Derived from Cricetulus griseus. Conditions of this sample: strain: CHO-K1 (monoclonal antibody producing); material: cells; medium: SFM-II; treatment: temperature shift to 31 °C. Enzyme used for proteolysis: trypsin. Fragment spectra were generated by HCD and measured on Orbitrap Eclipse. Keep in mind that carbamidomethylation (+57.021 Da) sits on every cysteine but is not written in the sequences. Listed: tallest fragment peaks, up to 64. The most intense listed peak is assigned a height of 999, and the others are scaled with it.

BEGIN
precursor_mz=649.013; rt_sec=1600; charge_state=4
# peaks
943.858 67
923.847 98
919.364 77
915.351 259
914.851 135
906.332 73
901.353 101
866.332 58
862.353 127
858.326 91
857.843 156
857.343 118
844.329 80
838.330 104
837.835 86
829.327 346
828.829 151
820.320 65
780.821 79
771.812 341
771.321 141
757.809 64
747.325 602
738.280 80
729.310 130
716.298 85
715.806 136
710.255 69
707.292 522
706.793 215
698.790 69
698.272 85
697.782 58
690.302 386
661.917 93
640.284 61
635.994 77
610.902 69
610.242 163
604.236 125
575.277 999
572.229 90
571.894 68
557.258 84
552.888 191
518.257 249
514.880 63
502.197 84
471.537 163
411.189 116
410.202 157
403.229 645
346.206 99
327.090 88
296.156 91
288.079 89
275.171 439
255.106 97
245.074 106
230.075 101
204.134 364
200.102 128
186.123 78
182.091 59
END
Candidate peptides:
1. QALDEKERDDDDEDGDGDGDGAAGK	0.99
PTMs: none; Monoisotopic mass: 2592.0332 Da; Explained intensity: 76%; Bonds covered: 13 of 24; Protein match: Methionine aminopeptidase 2 (Metap2, G3HBJ9); Species: Cricetulus griseus; Neutral mass: 2592.023 Da; Residues the ladder does not order: Q1-A2, L3-E5, K6-D12, E13-D14, G24-K25
Peaks accounted for: y2 +GK (204.134), y3 +A (275.171), y4 +A (346.206), y5 +G (403.229), y6 +D (518.257), y7 +G (575.277), y8 +D (690.302), y9 +G (747.325), y10 +D (862.353), y11 +G (919.364), b2 +QA (200.102), b5 +LDE (557.258), b12²⁺ (715.806), b14²⁺ +ED (837.835), y2-H2O (186.123), y9-H2O (729.310), y10-H2O (844.329), y11-H2O (901.353), b2-H2O (182.091), b3-NH3 (296.156), b4-H2O (410.202), b4-NH3 (411.189), b12-H2O²⁺ (706.793), b12-NH3²⁺ (707.292), b13-H2O²⁺ (771.321), b13-NH3²⁺ (771.812), b14-H2O²⁺ (828.829), b14-NH3²⁺ (829.327), b15-H2O²⁺ (857.343), b15-NH3²⁺ (857.843), b16-H2O²⁺ (914.851), b16-NH3²⁺ (915.351), b17-NH3²⁺ (943.858), GDG internal (230.075), DE internal (245.074), b14²⁺+i (838.330)